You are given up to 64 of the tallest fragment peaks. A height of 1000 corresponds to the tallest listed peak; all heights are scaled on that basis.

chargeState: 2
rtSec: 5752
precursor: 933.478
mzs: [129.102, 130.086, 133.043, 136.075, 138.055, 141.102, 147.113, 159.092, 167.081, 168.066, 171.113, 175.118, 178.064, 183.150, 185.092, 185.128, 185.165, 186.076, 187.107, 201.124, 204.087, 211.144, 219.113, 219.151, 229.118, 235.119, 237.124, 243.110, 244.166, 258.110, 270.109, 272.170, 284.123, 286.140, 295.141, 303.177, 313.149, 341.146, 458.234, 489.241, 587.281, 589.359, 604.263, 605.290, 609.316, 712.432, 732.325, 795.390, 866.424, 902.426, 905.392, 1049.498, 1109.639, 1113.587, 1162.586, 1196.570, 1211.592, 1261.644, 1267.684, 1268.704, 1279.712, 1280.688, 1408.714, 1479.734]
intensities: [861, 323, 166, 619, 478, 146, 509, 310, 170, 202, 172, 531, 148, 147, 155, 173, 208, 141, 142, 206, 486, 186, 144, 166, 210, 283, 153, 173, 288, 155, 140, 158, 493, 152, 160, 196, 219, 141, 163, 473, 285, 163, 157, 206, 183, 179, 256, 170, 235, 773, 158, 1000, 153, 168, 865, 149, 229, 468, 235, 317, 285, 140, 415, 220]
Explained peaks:
ion	m/z
y1 +R	175.118
y2 +Q	303.177
y4 +GE	489.241
y5 +D	604.263
y6 +Q	732.325
y8 +GI	902.426
y9 +F	1049.498
y10 +I	1162.586
y11 +V	1261.644
y12 +F	1408.714
y13 +A	1479.734
b2 +VE	229.118
b3 +G	286.140
b6 +TAF	605.290
b6-H2O	587.281
a2	201.124
Putative peptide: VEGTAFVIFGIQDGEQR (prob. 99%)
Molecular formula: C83H128N22O27
Calculated monoisotopic mass: 1864.9319 Da
Explained intensity: 36%
Bonds covered: 13 of 16
Precursor neutral mass: 1864.941 Da

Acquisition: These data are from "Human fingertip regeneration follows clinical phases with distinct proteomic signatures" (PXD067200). Taxon: Homo sapiens. Sample conditions: material: wound fluid; clinical group: fingertip amputation wound; treatment: silicone finger cap. The sample was digested using trypsin. Acquired on Q Exactive HF.